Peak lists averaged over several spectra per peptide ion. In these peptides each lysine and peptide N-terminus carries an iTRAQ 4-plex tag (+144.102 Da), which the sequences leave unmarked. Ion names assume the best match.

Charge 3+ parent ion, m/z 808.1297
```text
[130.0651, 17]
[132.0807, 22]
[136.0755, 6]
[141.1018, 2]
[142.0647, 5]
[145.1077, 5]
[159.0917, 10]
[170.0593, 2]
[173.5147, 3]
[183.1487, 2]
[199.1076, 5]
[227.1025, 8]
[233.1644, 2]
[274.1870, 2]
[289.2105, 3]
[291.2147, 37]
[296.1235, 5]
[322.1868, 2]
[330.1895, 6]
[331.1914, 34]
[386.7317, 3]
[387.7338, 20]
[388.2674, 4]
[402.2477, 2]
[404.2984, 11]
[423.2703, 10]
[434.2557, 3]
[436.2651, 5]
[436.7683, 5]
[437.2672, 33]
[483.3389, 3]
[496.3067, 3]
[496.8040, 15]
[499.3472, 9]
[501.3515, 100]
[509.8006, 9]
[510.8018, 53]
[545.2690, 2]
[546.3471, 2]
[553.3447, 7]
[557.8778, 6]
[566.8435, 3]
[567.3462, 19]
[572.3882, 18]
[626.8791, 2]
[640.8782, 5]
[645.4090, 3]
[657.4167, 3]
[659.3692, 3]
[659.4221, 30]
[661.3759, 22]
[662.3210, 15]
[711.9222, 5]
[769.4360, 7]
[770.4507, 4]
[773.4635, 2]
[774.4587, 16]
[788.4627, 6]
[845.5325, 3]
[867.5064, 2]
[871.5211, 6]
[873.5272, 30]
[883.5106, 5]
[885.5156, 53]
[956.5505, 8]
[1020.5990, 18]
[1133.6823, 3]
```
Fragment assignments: 501.3515 -> y3, 510.8018 -> b6(2+), 885.5156 -> y7, 291.2147 -> y1, 331.1914 -> b3(2+), 437.2672 -> b5(2+), 873.5272 -> b5, 659.4221 -> y5, 661.3759 -> b3, 387.7338 -> b4(2+), 567.3462 -> b7(2+), 572.3882 -> y4, 1020.5990 -> b6, 774.4587 -> b4, 404.2984 -> y2, 159.0917 -> imm W, 227.1025 -> int(PE), 956.5505 -> y8, 769.4360 -> b10(2+), 788.4627 -> y6, 199.1076 -> int(PE-CO), 640.8782 -> b8(2+), 145.1077 -> whole tag, 770.4507 -> y6-H2O, 1133.6823 -> b7, 483.3389 -> y3-H2O, 845.5325 -> a5, 434.2557 -> y7-H2O(2+), 546.3471 -> b2, 274.1870 -> y1-NH3, 867.5064 -> y7-H2O, 322.1868 -> b3-H2O(2+)
Peptide: KEDLVFIFWAPESAPLK [confident]
Chemical formula: C109[13C]9H180N23[15N]3O28
Matched intensity: 74%
Backbone bonds with an ion: 15 of 16
Order not fixed by the main ion series: K1-E2

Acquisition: In terms of species, the sample is from Plasmodium falciparum. The method of fragmentation was HCD.